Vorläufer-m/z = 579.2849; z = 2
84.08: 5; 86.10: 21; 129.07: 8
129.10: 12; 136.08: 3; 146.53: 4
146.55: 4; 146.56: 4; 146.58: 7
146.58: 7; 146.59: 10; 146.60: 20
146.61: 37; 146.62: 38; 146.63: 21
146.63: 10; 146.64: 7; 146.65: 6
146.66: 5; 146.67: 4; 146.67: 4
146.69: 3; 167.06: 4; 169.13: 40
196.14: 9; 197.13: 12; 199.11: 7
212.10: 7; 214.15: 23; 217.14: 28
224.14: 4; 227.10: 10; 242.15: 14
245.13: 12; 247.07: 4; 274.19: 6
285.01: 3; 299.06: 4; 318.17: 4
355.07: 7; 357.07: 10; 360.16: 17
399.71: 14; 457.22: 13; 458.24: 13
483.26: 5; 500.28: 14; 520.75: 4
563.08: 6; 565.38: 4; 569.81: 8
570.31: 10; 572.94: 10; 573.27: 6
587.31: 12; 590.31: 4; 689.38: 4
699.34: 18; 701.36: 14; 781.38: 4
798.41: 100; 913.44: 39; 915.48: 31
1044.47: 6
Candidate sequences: {"LMDPNSPERV": "99%"}
Monoisotopic mass: 1156.5547 Da
Error: +0.5 ppm
Bonds covered: 8 of 9
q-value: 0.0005
Species: Homo sapiens
Observed mass: 1156.555 Da
Assignments:
798.41: y7
913.44: y8
217.14: a2
86.10: immonium L/I
360.16: b3
500.28: y4
701.36: y6
399.71: y7^2
457.22: y8^2
245.13: b2
587.31: y5
274.19: y2
1044.47: y9
483.26: y4-17
781.38: y7-17
520.75: b9^2

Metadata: Derived from Homo sapiens. The peptides under study were measured in the absence of a protease digestion step. Note that the data were acquired on Orbitrap Fusion with HCD fragmentation.